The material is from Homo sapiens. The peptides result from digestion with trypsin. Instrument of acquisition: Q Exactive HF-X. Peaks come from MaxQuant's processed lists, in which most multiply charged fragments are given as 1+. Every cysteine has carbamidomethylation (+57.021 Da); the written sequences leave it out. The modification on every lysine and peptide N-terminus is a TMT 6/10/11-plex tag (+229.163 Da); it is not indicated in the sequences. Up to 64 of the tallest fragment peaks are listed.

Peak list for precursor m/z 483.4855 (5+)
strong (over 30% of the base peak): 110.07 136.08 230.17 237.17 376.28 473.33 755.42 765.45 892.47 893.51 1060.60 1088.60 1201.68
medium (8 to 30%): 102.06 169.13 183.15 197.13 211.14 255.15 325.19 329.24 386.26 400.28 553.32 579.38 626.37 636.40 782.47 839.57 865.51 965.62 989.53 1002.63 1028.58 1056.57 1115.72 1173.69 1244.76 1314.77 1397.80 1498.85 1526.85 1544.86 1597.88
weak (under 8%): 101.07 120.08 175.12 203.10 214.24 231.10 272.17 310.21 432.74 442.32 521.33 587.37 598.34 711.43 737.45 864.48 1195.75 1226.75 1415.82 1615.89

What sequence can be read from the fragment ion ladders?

The neutral mass calculated from the precursor m/z 483.4855 and charge 5+ is 2412.391 Da.

Stepping through the y ions from the C-terminus, beginning from water plus a proton (19.018):
y1 175.12: +156.10 = R
y2 272.17: +97.05 = P
y? 839.57: +567.40 = an unassigned stretch
y? 1002.63: +163.06 = Y
y? 1115.72: +113.09 = L/I
y? 1244.76: +129.04 = E
Spacing between the final y ion and MH+: 1168.64 = an unassigned stretch

b series read N-terminus first; origin at a proton (1.007):
b1 329.24: +328.23 = V with the terminal +229.16
b2 442.32: +113.08 = L/I
b3 579.38: +137.06 = H
b4 636.40: +57.02 = G
b5 765.45: +129.05 = E
b6 893.51: +128.06 = Q
b7 1056.57: +163.06 = Y

b 1056.57 plus y 1244.76 differs from the neutral mass plus two protons by 113.08 = L/I

Partial sequence: VLHGEQYLELY{567.40}PR. L is written for L/I.

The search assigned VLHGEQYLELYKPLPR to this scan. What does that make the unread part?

567.40 = K[+229.1629]PL (calculated 567.395)
Calculated mass 2412.393 Da; observed 2412.391 Da.

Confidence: 0.99
Annotated peaks: 101.07 = imm Q; 102.06 = imm E; 110.07 = imm H; 136.08 = imm Y; 175.12 = y1; 230.17 = intact tag; 255.15 = y2-17; 272.17 = y2; 329.24 = b1; 442.32 = b2; 579.38 = b3; 636.40 = b4; 737.45 = a5; 765.45 = b5; 839.57 = y5; 865.51 = a6; 893.51 = b6; 1002.63 = y6; 1028.58 = a7; 1056.57 = b7; 1115.72 = y7; 1226.75 = y8-18; 1244.76 = y8